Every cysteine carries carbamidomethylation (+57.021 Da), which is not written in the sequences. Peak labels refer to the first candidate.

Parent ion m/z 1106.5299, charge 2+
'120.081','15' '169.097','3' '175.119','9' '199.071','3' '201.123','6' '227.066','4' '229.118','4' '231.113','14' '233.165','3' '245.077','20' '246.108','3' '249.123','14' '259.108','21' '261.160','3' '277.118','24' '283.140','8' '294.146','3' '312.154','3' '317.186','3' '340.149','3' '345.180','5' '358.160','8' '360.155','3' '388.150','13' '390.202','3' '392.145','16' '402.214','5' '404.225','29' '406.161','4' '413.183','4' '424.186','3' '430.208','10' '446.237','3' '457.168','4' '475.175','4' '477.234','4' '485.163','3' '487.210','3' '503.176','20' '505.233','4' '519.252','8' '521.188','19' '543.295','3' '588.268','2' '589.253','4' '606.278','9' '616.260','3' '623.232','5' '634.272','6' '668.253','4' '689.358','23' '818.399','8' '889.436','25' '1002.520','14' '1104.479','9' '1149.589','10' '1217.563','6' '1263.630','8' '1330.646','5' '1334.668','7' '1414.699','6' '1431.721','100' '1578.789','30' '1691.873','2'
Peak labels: 175.119 y1; 404.225 y3; 519.252 y4; 689.358 y6; 818.399 y7; 889.436 y8; 1002.520 y9; 1149.589 y10; 1263.630 y11; 1334.668 y12; 1431.721 y13; 1578.789 y14; 1691.873 y15; 277.118 b2; 406.161 b3; 521.188 b4; 634.272 b5; 1414.699 y13-NH3; 259.108 b2-H2O; 388.150 b3-H2O; 503.176 b4-H2O; 616.260 b5-H2O; 249.123 a2; 606.278 a5; 169.097 internal PA; 201.123 internal DI-CO; 227.066 internal ED-H2O; 229.118 internal DI; 233.165 internal IF-CO; 245.077 internal ED; 261.160 internal IF; 283.140 internal PAN; 340.149 internal EDI-H2O; 358.160 internal EDI; 392.145 internal FED; 430.208 internal FPAN; 446.237 internal ANFI; 505.233 internal FEDI; 543.295 internal PANFI; 120.081 imm F
Call: EFEDIFPANFIAEGIDQTR
P(correct): 0.99
Formula: C100H146N24O33; Calculated mass: 2211.0484 Da; Precursor mass error: -1.4 ppm; Explained intensity: 83%; Cleavages seen: 15 of 18; Species: Spodoptera frugiperda; Observed mass: 2211.045 Da; Order taken from the database: E1-F2, G14-I15, Q17-T18

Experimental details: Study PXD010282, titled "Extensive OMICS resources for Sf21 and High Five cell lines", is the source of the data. The study covers Spodoptera frugiperda and Trichoplusia ni. Sample conditions: strain: Sf21; material: cells; extract: tryptic peptides, high pH reversed-phase prefractionated; method: MaxQuant Andromeda peak list, HCD FTMS. Proteins were proteolysed with trypsin. Charge deconvolution was applied to those fragments whose charge was readable.